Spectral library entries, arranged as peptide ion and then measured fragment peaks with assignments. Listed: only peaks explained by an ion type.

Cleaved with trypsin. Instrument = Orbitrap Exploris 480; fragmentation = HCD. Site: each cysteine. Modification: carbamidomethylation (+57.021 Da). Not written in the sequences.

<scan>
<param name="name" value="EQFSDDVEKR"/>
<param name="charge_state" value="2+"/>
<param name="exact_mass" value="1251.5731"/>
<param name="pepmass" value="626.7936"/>
<masses>102.055 120.081 175.119 240.097 241.079 258.108 303.213 387.161 415.226 432.250 498.244 531.320 553.755 617.789 646.352 761.375 848.410 995.479 1123.540</masses>
<heights>0.19 0.44 0.30 0.47 0.10 0.41 0.28 0.15 0.09 0.12 0.22 0.15 0.07 0.63 0.25 0.36 0.75 1.00 0.22</heights>
<ion>"a(1)" "F immonium" "y(1)" "b(2)-H2O" "b(2)-NH3" "b(2)" "y(2)" "b(3)-H2O" "y(3)-NH3" "y(3)" "y(8)++" "y(4)" "y(9)-NH3++" "precursor-H2O++" "y(5)" "y(6)" "y(7)" "y(8)" "y(9)"</ion>
</scan>
ID confidence: confident

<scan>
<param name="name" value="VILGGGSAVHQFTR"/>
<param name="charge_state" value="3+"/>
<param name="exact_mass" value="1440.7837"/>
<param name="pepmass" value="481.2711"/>
<masses>143.118 171.113 175.119 185.165 213.160 423.234 530.271 551.294 558.780 615.322 688.352 787.420 858.453 1116.559</masses>
<heights>0.22 0.22 0.17 1.00 0.40 0.09 0.11 0.16 0.34 0.30 0.41 0.15 0.09 0.12</heights>
<ion>"internal-LG-CO" "internal-LG" "y(1)" "a(2)" "b(2)" "y(3)" "y(10)++" "y(4)" "y(11)++" "y(12)++" "y(5)" "y(6)" "y(7)" "y(11)"</ion>
</scan>
ID confidence: confident

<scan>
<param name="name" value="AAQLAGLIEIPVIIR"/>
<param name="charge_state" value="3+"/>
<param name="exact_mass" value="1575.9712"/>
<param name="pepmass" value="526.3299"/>
<masses>101.071 102.055 115.087 175.119 242.150 271.140 299.207 384.226 401.287 500.356 512.282 597.408 625.365 710.490 738.454 839.535 867.496</masses>
<heights>0.13 0.28 0.06 0.10 0.08 0.09 0.10 0.06 0.09 0.08 0.09 1.00 0.19 0.08 0.08 0.16 0.07</heights>
<ion>"Q immonium" "E immonium" "a(2)" "y(1)" "internal-LAG" "b(3)" "y(5)++" "b(4)" "y(3)" "y(4)" "b(6)" "y(5)" "b(7)" "y(6)" "b(8)" "y(7)" "b(9)"</ion>
</scan>
ID confidence: confident